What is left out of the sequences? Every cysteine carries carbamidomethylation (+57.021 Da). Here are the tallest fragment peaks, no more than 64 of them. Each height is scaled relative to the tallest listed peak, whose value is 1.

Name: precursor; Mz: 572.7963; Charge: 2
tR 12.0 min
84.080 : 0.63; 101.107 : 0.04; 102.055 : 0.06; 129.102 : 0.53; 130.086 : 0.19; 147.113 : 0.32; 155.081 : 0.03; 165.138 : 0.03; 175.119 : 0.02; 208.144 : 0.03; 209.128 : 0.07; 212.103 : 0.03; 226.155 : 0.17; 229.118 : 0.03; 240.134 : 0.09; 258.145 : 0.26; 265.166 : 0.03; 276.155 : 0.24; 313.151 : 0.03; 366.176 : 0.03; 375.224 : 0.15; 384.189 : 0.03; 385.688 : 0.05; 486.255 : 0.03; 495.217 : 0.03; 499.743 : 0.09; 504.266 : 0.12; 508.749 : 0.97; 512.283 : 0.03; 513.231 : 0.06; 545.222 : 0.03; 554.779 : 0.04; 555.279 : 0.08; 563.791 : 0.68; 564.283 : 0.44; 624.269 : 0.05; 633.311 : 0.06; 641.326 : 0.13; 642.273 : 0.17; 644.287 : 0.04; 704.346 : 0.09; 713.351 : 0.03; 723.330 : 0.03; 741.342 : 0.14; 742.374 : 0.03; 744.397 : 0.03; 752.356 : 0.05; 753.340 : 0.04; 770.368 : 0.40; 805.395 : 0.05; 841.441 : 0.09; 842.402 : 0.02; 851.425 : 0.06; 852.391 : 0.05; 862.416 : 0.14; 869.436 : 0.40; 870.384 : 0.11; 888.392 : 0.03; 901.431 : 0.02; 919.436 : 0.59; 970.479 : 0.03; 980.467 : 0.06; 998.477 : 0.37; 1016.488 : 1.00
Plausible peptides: {"KPGGTAEEVEK": "99%"}
Mods: none
Formula: C48H81N13O19
Monoisotopic mass: 1143.5772 Da
Error: +0.8 ppm
Cleavages seen: 10 of 10
From protein: Phosphatidylglycerophosphatase (KIW84_053241, A0A9D5AG22)
Observed mass: 1143.578 Da
Residues the ladder does not order: none
Ions assigned:
ion	m/z
imm(K-NH3)	84.080
a1	101.107
imm(E)	102.055
y1-H2O	129.102
y1-NH3	130.086
y1	147.113
int PG	155.081
b2-H2O	208.144
b2-NH3	209.128
int PGG	212.103
b2	226.155
int EV	229.118
y2-H2O	258.145
b3-H2O	265.166
y2	276.155
int PGGT	313.151
y3	375.224
int PGGTA	384.189
b8 2+	385.688
y4-H2O	486.255
b10 2+	499.743
y4	504.266
y10 2+	508.749
b6	512.283
int PGGTAE	513.231
prec-H2O 2+	563.791
prec-NH3 2+	564.283
y5	633.311
b7	641.326
y6	704.346
a8	742.374
b8-H2O	752.356
b8-NH3	753.340
b8	770.368
y7	805.395
a9	841.441
b9-H2O	851.425
y8	862.416
b9	869.436
y9-H2O	901.431
y9	919.436
a10	970.479
b10-H2O	980.467
b10	998.477
y10	1016.488

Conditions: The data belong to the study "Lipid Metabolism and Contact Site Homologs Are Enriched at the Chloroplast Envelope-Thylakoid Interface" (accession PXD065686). The sample was prepared from Lathyrus oleraceus. Protease: trypsin. The data come from Orbitrap Eclipse.